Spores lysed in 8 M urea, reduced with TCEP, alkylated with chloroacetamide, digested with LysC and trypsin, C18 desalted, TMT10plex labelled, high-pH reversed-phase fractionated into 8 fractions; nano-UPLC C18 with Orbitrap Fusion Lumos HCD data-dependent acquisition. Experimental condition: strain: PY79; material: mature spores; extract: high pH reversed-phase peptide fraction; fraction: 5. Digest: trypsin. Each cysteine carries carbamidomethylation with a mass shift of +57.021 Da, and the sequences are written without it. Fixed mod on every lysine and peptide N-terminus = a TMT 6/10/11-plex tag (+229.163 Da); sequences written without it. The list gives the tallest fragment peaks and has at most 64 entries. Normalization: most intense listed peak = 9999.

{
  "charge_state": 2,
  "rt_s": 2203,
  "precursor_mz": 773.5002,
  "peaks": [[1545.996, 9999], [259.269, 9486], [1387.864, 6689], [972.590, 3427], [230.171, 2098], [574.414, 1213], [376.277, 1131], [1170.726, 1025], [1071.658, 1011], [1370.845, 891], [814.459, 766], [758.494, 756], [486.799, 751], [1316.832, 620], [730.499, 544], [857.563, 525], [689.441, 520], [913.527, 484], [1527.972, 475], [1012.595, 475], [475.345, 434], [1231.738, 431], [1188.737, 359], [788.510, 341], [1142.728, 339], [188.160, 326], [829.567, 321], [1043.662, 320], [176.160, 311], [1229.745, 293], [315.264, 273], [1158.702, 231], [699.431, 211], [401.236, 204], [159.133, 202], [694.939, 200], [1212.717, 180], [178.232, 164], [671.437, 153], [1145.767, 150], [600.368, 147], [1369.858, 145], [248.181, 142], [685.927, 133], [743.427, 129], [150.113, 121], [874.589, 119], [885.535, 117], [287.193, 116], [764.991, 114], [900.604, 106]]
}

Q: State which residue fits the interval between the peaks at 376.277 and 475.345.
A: The gap comes to 99.068. The residue that fits is valine (V), residue mass 99.068.

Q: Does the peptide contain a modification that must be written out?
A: None to report.

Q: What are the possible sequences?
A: GNKVDVVK (prob. 0.99)

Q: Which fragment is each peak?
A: 230.171: tag ion | 287.193: b1 | 376.277: y1 | 401.236: b2 | 475.345: y2 | 486.799: b5^2 | 574.414: y3 | 671.437: y4-H2O | 689.441: y4 | 730.499: a3 | 758.494: b3 | 764.991: parent-NH3^2 | 788.510: y5 | 829.567: a4 | 857.563: b4 | 972.590: b5 | 1043.662: a6 | 1071.658: b6 | 1142.728: a7 | 1145.767: y6 | 1170.726: b7 | 1545.996: parent

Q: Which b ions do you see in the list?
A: b1, b2, b3, b4, b5, b6 and b7.

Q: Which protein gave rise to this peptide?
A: Dihydrolipoyl dehydrogenase (pdhD, P21880), residues 109 to 116.

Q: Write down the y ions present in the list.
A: y1, y2, y3, y4, y5 and y6.